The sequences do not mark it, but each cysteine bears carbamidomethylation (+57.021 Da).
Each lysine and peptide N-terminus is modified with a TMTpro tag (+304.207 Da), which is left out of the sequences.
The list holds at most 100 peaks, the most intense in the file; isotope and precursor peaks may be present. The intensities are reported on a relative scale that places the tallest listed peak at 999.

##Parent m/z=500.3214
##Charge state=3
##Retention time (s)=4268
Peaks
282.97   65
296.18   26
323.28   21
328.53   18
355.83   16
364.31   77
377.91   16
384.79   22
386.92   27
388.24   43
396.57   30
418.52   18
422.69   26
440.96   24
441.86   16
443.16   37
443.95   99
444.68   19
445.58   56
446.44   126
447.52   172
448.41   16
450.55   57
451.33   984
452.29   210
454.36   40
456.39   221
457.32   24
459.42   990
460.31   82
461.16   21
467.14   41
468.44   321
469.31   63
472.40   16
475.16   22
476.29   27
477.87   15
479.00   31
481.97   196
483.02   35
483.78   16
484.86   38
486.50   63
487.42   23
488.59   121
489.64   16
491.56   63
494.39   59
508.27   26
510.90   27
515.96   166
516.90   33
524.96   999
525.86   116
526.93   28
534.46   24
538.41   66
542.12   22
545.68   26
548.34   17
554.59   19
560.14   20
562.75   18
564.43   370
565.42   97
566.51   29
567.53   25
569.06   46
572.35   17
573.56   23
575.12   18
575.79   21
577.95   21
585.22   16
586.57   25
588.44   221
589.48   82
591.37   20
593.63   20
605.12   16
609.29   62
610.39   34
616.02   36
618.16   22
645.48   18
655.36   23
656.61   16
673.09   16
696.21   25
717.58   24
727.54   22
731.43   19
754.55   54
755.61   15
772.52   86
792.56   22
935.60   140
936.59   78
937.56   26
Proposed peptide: LGLPSYLK
Certainty: 95%
Modified residues: only the fixed ones; Formula: C59[13C]14H121N11[15N]4O17; Precursor error: +0.5 ppm; Bonds covered: 4 of 7; From protein: Protein-serine O-palmitoleoyltransferase porcupine (PORCN, Q9H237); Species: Homo sapiens
Fragment matches: 451.33 y1 | 452.29 y1 M+1 | 456.39 y5^2 | 459.42 b6-H2O^2 | 468.44 b6^2 | 515.96 b7-H2O^2 | 524.96 b7^2 | 564.43 y2 | 565.42 y2 M+1 | 588.44 b3 | 589.48 b3 M+1 | 727.54 y3 | 772.52 b5 | 935.60 b6 | 936.59 b6 M+1

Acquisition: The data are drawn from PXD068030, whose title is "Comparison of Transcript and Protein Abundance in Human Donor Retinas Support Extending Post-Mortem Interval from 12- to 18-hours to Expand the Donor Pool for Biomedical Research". Species of origin: Homo sapiens. Sample details: material: retina (macular punch inferior to fovea); mixed in multiplex: post-mortem interval 12 h and 18 h, 7 donors; fraction: high pH fraction 40% acetonitrile. The peptides result from digestion with trypsin. MS instrument: Orbitrap Eclipse | fragmentation: CID. Expect fragment mass errors of up to 0.5 m/z.